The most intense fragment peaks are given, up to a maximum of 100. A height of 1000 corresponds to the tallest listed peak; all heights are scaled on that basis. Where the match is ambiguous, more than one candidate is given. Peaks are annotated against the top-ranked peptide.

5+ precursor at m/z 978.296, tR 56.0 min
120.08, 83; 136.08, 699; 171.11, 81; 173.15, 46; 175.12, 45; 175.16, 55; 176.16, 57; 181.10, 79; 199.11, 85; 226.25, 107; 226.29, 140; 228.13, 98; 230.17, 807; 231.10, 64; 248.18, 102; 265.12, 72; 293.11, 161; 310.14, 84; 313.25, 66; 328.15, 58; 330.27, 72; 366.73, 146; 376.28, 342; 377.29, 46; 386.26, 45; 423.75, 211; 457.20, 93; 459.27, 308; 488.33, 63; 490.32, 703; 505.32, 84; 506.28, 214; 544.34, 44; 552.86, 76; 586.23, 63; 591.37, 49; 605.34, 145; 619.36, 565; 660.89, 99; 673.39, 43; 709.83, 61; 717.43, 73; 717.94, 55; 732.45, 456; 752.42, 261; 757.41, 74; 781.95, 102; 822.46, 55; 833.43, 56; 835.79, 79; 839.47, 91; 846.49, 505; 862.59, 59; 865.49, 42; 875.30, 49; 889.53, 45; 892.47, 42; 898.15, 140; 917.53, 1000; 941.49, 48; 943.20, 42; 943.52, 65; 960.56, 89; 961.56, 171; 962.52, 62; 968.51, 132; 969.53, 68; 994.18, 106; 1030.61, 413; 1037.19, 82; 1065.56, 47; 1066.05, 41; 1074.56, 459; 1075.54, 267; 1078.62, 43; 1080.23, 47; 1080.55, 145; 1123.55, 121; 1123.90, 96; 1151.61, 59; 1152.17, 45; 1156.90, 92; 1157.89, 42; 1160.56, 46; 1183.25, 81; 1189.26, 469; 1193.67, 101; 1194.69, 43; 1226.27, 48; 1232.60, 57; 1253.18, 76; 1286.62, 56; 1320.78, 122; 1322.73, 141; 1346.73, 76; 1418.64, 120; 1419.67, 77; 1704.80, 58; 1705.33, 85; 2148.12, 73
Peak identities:
120.08: imm(F)
136.08: imm(Y)
171.11: internal PT-CO
181.10: internal PT-H2O
199.11: internal PT
228.13: internal IN
230.17: intact tag
231.10: internal TE
265.12: internal YE-CO
293.11: internal YE
310.14: internal EPT-H2O
328.15: internal EPT
376.28: y1
457.20: internal EPTE
488.33: y4²⁺
505.32: y2
506.28: b2
544.34: y5-NH3²⁺
552.86: y5²⁺
586.23: internal PTEEE
591.37: a3
619.36: b3
660.89: y7²⁺
673.39: internal EWK(tmt)
717.43: y8²⁺
732.45: b4
781.95: y9²⁺
835.79: y15³⁺
839.47: y10²⁺
846.49: b5
862.59: y3
889.53: a6
917.53: b6
968.51: y12²⁺
994.18: y18³⁺
1030.61: b7
1037.19: y19³⁺
1065.56: y14-H2O²⁺
1066.05: y14-NH3²⁺
1074.56: y14²⁺
1156.90: y22³⁺
1189.26: y23³⁺
1193.67: b8
1253.18: y15²⁺
1286.62: y25³⁺
1320.78: y7
1322.73: b9
2148.12: y14
Sequence: (tmt)-FEIINAIYEPTEEEC(cam)EWK(tmt)PDEEDEISEELK(tmt)EK(tmt) - very high, 99%
Mods: a TMT 6/10/11-plex tag on the N-terminus, carbamidomethylation on C15, a TMT 6/10/11-plex tag on K18, a TMT 6/10/11-plex tag on K30 and a TMT 6/10/11-plex tag on K32
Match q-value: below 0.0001
Protein: Nucleosome assembly protein 1-like 1 (NAP1L1, P55209)
Position in protein: 118-149
Residues the ladder does not order: F1-E2, T11-E13, C15-W17, P19-D20, S26-E27

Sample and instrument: Material from Homo sapiens was analysed. Experimental condition: strain: SaOS-2; material: osteosarcoma cells; tmt mix: MST4 overexpression and empty vector control, three replicates each. Cleavage enzyme: trypsin. The fragmentation method was HCD, and the measurements were made on Orbitrap Fusion.